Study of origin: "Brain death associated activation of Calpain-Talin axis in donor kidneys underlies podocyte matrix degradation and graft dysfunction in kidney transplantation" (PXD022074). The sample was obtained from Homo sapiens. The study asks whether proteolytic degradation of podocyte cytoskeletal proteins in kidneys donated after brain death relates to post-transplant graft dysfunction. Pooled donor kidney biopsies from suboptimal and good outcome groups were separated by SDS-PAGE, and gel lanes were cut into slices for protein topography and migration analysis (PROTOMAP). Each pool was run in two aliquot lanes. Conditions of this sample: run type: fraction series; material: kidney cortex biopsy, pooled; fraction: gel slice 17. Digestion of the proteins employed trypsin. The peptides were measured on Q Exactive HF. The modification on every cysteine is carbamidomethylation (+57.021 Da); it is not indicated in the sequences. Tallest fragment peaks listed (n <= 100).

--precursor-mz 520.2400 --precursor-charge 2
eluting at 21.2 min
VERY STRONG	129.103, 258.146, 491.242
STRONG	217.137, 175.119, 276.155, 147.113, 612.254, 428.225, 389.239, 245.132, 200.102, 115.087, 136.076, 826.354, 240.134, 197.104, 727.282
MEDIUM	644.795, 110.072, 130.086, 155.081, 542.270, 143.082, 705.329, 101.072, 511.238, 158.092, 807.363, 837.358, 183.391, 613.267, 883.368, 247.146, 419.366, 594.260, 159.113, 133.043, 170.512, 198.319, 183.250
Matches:
1. GRVDNYCR	secure, 99%
Mods: only the fixed ones
Calculated mass: 1038.4665 Da
Precursor mass error: -1.0 ppm
Bond coverage: 6 of 7
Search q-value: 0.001
Protein match: HLA class II histocompatibility antigen, DR beta 3 chain (HLA-DRB3, P79483)
Protein positions: 102-109
Taxon: Homo sapiens
Precursor neutral mass: 1038.465 Da
Order not shown by the fragments: G1-R2
Ion assignments: 175.119 y1 +R, 612.254 y4 +NYC, 727.282 y5 +D, 826.354 y6 +V, 428.225 b4, 542.270 b5 +N, 705.329 b6 +Y, 158.092 y1-NH3, 197.104 b2-NH3, 511.238 prec-H2O^2+, 133.043 immonium C(cam), 136.076 immonium Y